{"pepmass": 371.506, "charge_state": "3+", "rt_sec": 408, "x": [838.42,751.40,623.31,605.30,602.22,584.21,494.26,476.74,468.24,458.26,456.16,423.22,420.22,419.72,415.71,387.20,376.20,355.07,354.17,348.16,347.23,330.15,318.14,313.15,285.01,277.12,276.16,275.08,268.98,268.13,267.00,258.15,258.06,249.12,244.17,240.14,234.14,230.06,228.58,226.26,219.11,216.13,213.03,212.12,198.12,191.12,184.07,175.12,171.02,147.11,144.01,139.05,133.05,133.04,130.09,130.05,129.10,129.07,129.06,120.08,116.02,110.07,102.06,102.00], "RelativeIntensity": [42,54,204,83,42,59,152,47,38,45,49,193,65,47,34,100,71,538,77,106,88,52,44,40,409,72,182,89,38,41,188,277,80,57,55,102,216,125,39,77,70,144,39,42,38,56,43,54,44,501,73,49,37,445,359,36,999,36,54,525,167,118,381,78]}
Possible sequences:
#1 C(+57.02)NSKEAFEK: secure
Formula: C46H73N13O17S | Explained intensity: 57% | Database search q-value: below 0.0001
Annotation: 147.11: y1; 276.16: y2; 423.22: y3; 212.12: y3(2+); 494.26: y4; 623.31: y5; 751.40: y6; 376.20: y6(2+); 838.42: y7; 419.72: y7(2+); 476.74: y8(2+); 275.08: b2; 129.10: y1-H2O; 130.09: y1-NH3; 258.15: y2-H2O; 605.30: y5-H2O; 258.06: b2-NH3; 602.22: b5-NH3; 133.04: a1; 330.15: internal EAF-H2O; 348.16: internal EAF; 102.06: imm E; 120.08: imm F

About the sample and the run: The sample was digested using trypsin. Acquisition instrument: Orbitrap Exploris 480.